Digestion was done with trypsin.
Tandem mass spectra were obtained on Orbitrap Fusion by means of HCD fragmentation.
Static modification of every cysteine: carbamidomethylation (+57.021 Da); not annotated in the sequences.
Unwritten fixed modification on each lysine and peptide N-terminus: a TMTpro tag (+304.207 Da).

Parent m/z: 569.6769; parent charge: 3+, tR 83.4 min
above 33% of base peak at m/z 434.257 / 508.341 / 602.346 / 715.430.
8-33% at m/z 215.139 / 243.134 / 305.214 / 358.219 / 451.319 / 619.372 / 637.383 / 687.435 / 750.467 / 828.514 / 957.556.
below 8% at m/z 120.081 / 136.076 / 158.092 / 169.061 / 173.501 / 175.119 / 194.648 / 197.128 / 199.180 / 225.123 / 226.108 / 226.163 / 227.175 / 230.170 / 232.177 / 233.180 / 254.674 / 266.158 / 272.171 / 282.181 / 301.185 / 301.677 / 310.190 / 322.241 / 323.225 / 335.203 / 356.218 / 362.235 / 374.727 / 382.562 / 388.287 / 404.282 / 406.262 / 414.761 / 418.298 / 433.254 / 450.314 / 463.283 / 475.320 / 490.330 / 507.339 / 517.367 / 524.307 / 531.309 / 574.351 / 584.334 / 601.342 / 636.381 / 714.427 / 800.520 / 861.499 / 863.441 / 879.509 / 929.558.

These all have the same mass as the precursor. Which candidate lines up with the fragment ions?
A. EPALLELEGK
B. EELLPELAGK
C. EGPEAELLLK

Answer: A
Ion types: b and y; matched: 13 for A, 6 for B and 4 for C.

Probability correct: 99%
Ions assigned: 451.319 (y1) | 226.163 (y1 2+) | 508.341 (y2) | 254.674 (y2 2+) | 637.383 (y3) | 750.467 (y4) | 879.509 (y5) | 434.257 (b1) | 531.309 (b2) | 602.346 (b3) | 715.430 (b4) | 828.514 (b5) | 957.556 (b6) | 490.330 (y2-H2O) | 619.372 (y3-H2O) | 310.190 (y3-H2O 2+) | 861.499 (y5-H2O) | 584.334 (b3-H2O) | 406.262 (a1) | 574.351 (a3) | 687.435 (a4) | 800.520 (a5) | 929.558 (a6) | 199.180 (internal LL-CO) | 215.139 (internal LE-CO) | 225.123 (internal LE-H2O) | 227.175 (internal LL) | 243.134 (internal LE) | 282.181 (internal PAL) | 356.218 (internal LLE) | 524.307 (internal PALLE) | 305.214 (intact tag)